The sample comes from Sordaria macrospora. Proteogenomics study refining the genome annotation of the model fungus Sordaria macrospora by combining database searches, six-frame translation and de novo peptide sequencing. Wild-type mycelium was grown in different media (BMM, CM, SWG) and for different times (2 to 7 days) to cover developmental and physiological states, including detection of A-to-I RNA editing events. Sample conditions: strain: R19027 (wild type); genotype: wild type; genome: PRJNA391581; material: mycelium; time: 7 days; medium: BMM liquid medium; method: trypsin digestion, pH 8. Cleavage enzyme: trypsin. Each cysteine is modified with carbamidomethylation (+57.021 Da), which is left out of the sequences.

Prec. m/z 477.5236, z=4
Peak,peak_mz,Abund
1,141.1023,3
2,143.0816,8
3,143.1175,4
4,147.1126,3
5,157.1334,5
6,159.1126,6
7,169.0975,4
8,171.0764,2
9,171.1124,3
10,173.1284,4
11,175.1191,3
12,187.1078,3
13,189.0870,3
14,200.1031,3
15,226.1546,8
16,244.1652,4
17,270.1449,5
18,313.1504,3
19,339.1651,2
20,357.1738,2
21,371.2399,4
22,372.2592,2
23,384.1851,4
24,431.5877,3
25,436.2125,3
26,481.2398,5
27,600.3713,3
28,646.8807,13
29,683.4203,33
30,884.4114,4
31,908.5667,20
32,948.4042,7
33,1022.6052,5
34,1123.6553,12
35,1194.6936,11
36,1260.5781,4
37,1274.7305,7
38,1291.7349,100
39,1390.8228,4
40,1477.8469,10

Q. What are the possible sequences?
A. AASTVSVPATNPKPSKPVR
Conf.: 99%

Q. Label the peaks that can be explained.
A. 175.1191 is y1, 371.2399 is y3, 683.4203 is y6, 908.5667 is y8, 1022.6052 is y9, 1123.6553 is y10, 1194.6936 is y11, 1291.7349 is y12, 1390.8228 is y13, 1477.8469 is y14, 143.0816 is b2, 1274.7305 is y12-NH3, 313.1504 is b4-H2O, 141.1023 is internal-PA-CO, 159.1126 is internal-VS-CO, 169.0975 is internal-PA, 171.0764 is internal-ST-H2O, 187.1078 is internal-VS, 189.0870 is internal-ST, 226.1546 is internal-PK, 270.1449 is internal-PAT, 384.1851 is internal-PATN, 481.2398 is internal-PATNP

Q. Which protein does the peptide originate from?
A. Oxysterol-binding protein (SMACR_06422, A0A8S8ZH84), residues 159 to 177.

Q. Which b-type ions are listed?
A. b2.

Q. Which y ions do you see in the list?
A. y1, y3, y6, y8, y9, y10, y11, y12, y13 and y14.